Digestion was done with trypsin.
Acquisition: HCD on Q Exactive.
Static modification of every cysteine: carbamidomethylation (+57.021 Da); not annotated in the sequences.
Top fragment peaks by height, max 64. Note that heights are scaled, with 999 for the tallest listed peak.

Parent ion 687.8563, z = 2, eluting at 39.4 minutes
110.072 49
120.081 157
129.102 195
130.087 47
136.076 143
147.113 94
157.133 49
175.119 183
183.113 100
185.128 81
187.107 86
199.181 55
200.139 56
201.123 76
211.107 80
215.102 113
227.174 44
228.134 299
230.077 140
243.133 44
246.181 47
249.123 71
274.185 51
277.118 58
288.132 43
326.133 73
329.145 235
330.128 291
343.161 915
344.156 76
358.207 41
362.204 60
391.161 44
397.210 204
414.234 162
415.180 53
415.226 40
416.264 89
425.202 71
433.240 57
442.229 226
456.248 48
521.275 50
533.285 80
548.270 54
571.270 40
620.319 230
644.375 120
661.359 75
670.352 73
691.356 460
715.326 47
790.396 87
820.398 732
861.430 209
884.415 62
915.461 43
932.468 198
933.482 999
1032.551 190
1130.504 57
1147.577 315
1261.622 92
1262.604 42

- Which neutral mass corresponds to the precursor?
  Using (m/z − 1.00728) × 2, the mass is 1373.698 Da.

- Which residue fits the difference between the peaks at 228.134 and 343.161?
  The gap equals 115.027 and corresponds to aspartate (D), which has a residue mass of 115.027.

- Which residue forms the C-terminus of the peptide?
  Arginine [R].

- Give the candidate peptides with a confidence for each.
  INDVLEASCVVR - 99%

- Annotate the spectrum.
  175.119 y1, 274.185 y2, 533.285 y4, 620.319 y5, 691.356 y6, 820.398 y7, 933.482 y8, 1032.551 y9, 1147.577 y10, 1261.622 y11, 228.134 b2, 343.161 b3, 442.229 b4, 211.107 b2-NH3, 326.133 b3-NH3, 425.202 b4-NH3, 200.139 a2, 414.234 a4, 230.077 internal ND, 243.133 internal LE, 329.145 internal NDV
Likely interfering peptide: VDDLAAELDASQK [z=2] - 147.113 y1, 215.102 b2, 330.128 b3, 362.204 y3, 433.240 y4, 548.270 y5, 790.396 y7, 861.430 y8, 932.468 y9